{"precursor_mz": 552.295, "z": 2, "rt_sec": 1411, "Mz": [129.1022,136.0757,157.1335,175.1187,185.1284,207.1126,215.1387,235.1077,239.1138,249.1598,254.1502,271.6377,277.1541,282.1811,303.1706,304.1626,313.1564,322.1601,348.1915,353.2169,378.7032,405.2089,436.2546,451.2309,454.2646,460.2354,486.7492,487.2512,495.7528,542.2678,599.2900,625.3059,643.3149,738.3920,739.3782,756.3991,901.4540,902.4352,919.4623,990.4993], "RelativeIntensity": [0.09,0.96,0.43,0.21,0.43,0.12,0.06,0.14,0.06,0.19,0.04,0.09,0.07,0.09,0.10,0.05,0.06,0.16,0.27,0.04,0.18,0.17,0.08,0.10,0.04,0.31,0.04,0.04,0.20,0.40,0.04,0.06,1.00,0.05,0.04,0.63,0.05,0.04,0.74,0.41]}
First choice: IAYLTHTER, confident
Theoretical neutral mass: 1102.5771 Da; Share of listed intensity explained: 94%; Backbone bonds with an ion: 8 of 8; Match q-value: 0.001; Taxon: Homo sapiens; Measured neutral mass: 1102.575 Da; Order not fixed by the main ion series: none
Explained peaks: {"y5": 643.31, "imm(Y)": 136.08, "y7": 919.46, "y6": 756.40, "b2": 185.13, "a2": 157.13, "y8": 990.50, "y4": 542.27, "y7²⁺": 460.24, "b3": 348.19, "y1": 175.12, "y8²⁺": 495.75, "int. YL-CO": 249.16, "y6²⁺": 378.70, "y3": 405.21, "y5²⁺": 322.16, "int. AY": 235.11, "int. AY-CO": 207.11, "y7-H2O²⁺": 451.23, "y4²⁺": 271.64, "int. YL": 277.15, "int. TH": 239.11, "y5-H2O²⁺": 313.16, "int. LT": 215.14, "y5-H2O": 625.31, "y6-H2O": 738.39, "y7-H2O": 901.45, "y2": 304.16, "y8-H2O²⁺ isotope": 487.25, "y6-NH3": 739.38, "y7-NH3": 902.44, "y8-H2O²⁺": 486.75}

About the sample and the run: The sample material stems from Homo sapiens. Proteins were digested with trypsin. These are HCD spectra acquired on Orbitrap Exploris 480.